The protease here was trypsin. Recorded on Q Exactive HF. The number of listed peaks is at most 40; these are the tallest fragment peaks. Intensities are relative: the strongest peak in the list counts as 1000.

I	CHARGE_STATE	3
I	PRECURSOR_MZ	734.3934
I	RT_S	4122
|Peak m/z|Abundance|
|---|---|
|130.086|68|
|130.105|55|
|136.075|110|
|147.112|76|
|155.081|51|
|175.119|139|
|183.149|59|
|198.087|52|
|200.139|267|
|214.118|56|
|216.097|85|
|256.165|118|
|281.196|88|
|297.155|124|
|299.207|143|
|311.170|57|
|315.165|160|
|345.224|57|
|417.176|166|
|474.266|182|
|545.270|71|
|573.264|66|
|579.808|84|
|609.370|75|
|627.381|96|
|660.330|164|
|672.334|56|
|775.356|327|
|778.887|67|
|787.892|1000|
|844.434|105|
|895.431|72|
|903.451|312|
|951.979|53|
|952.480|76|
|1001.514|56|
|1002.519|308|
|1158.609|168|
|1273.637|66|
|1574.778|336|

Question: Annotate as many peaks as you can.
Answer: 155.081: int. PG, 175.119: y1, 198.087: int. NT-H2O, 200.139: b2, 214.118: int. VN, 216.097: int. NT, 256.165: int. GVV, 281.196: b3-H2O, 297.155: int. VNT-H2O, 299.207: b3, 315.165: int. VNT, 345.224: y3, 417.176: int. PGFD, 474.266: y4, 573.264: int. PGFDGV, 579.808: y11^2, 609.370: b6-H2O, 627.381: b6, 660.330: y6, 775.356: y7, 778.887: y15-H2O^2, 787.892: y15^2, 844.434: y16^2, 903.451: y8, 951.979: y18^2, 952.480: y18^2 13C, 1001.514: y19^2, 1002.519: y9, 1158.609: y11, 1273.637: y12, 1574.778: y15

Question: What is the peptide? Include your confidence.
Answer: AKVNTIPGFDGVVKDADEAVR 0.99

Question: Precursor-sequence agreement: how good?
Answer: Calculation gives m/z 734.3902, hence an error of +4.3 ppm.

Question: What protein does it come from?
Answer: Propionyl-CoA carboxylase alpha chain, mitochondrial (Pcca, Q91ZA3), residues 183 to 203.

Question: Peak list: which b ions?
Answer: b2, b3 and b6.

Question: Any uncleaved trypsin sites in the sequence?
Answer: Missed after K2 and K14; count 2.